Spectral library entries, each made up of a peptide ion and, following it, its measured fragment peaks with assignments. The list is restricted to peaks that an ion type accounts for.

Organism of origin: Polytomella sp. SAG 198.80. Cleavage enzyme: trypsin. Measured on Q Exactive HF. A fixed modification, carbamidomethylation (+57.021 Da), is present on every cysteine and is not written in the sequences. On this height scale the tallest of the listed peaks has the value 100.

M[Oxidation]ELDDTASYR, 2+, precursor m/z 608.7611
> 136.076 3 <imm(Y)>
> 175.119 8 <y1>
> 213.087 2 <b2-CH4SO>
> 249.091 8 <a2>
> 259.074 3 <b2-H2O>
> 277.085 7 <b2>
> 321.154 3 <y2-NH3>
> 326.172 4 <b3-CH4SO>
> 338.181 2 <y2>
> 362.171 2 <a3>
> 390.171 8 <b3>
> 408.185 4 <y3-NH3>
> 425.216 6 <y3>
> 496.251 11 <y4>
> 597.299 50 <y5>
> 694.318 7 <y6-H2O>
> 712.326 46 <y6>
> 827.349 100 <y7>
> 940.435 93 <y8>
> 1069.470 32 <y9>
ID confidence: confident, 99%

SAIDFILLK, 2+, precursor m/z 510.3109
> 120.081 10 <imm(F)>
> 129.102 6 <y1-H2O>
> 131.081 15 <a2>
> 147.113 8 <y1>
> 159.077 8 <b2>
> 199.180 3 <internal-IL-CO>
> 201.124 6 <internal-ID-CO>
> 227.175 5 <internal-IL>
> 229.118 4 <internal-ID>
> 233.165 3 <internal-FI-CO>
> 235.110 4 <internal-DF-CO>
> 244.166 4 <a3>
> 260.196 11 <y2>
> 261.160 5 <internal-FI>
> 263.102 11 <internal-DF>
> 373.280 24 <y3>
> 376.186 66 <internal-IDF>
> 486.363 9 <y4>
> 489.272 57 <internal-IDFI>
> 633.432 34 <y5>
> 748.459 100 <y6>
> 861.544 48 <y7>
ID confidence: confident, 99%

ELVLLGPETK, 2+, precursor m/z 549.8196
> 129.102 6 <y1-H2O>
> 147.112 5 <y1>
> 155.081 3 <internal-GP>
> 185.164 11 <internal-LV-CO>
> 213.158 6 <internal-LV>
> 215.138 27 <a2>
> 225.123 5 <b2-H2O>
> 243.133 21 <b2>
> 248.159 12 <y2>
> 284.123 6 <internal-GPE>
> 324.190 13 <b3-H2O>
> 328.149 3 <internal-PET>
> 342.202 8 <b3>
> 385.170 6 <internal-GPET>
> 397.205 4 <internal-LGPE>
> 456.243 3 <y4-H2O>
> 474.254 31 <y4>
> 513.266 8 <y5-H2O>
> 531.274 100 <y5>
> 644.357 90 <y6>
> 757.441 77 <y7>
> 856.507 48 <y8>
ID confidence: confident, 99%

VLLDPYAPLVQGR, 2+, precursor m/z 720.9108
> 185.164 5 <a2>
> 213.158 5 <b2>
> 332.159 2 <internal-PYA>
> 342.201 1 <internal-LLD>
> 500.777 1 <y9²⁺>
> 652.376 2 <y6-NH3>
> 669.401 24 <y6>
> 740.437 13 <y7>
> 903.500 10 <y8>
> 1000.551 100 <y9>
> 1115.568 21 <y10>
> 1228.661 9 <y11>
ID confidence: confident, 99%

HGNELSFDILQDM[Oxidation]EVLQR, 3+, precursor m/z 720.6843
> 120.081 11 <imm(F)>
> 175.119 7 <y1>
> 416.261 10 <y3>
> 508.742 5 <y8-H2O²⁺>
> 515.328 7 <y4>
> 551.256 8 <b5>
> 620.276 10 <b6-H2O>
> 638.290 10 <b6>
> 644.370 15 <y5>
> 727.403 12 <y6-CH4SO>
> 791.404 11 <y6>
> 900.376 100 <b8>
> 906.425 30 <y7>
> 970.487 38 <y8-CH4SO>
> 1013.466 59 <b9>
> 1034.479 36 <y8>
> 1126.548 16 <b10>
ID confidence: confident, 99%